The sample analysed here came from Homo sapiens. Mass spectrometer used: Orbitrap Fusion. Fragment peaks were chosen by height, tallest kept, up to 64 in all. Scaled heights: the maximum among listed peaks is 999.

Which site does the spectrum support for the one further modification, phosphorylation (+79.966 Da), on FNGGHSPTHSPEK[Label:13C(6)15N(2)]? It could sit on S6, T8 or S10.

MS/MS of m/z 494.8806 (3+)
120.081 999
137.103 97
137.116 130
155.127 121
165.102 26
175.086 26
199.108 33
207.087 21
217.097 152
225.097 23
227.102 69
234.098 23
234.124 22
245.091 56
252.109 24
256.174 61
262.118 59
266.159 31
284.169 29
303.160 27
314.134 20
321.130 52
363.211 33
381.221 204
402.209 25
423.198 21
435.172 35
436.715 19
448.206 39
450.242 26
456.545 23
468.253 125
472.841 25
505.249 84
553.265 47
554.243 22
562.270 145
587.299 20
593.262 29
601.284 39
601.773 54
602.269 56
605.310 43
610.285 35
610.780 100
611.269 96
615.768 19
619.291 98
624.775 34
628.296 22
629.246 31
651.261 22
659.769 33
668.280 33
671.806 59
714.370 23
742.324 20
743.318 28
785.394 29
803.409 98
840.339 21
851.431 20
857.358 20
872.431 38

It is on S6, making the peptide FNGGHS[Phospho]PTHSPEK[Label:13C(6)15N(2)]. Localization to S6 is in line with y7++ at 402.209 and y7 at 803.409; localization to T8 is not. A modification at S6 accounts for y4 at 468.253, y5 at 605.310 and y7 at 803.409, whereas one at S10 does not.

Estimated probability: 99%
Ion assignments:
mz,ion
155.13,y1 +K[Label:13C(6)15N(2)]
284.17,y2 +E
381.22,y3 +P
468.25,y4 +S
605.31,y5 +H
303.16,y5++
803.41,y7 +PT
402.21,y7++
554.24,y9++ +HS[Phospho]
668.28,y12++ +NGG
262.12,b2 +FN
137.12,y1-H2O
266.16,y2-H2O
363.21,y3-H2O
450.24,y4-H2O
587.30,y5-H2O
785.39,y7-H2O
872.43,y8-H3PO4
505.25,y9-H3PO4++
562.27,y11-H3PO4++
619.29,y12-H3PO4++
659.77,y12-NH3++
245.09,b2-NH3
615.77,b12-H3PO4++
234.12,a2
199.11,internal PT
207.09,internal HS-H2O
225.10,internal HS
227.10,internal PE
252.11,internal GGH
314.13,internal SPE
423.20,internal PTHS
120.08,F immonium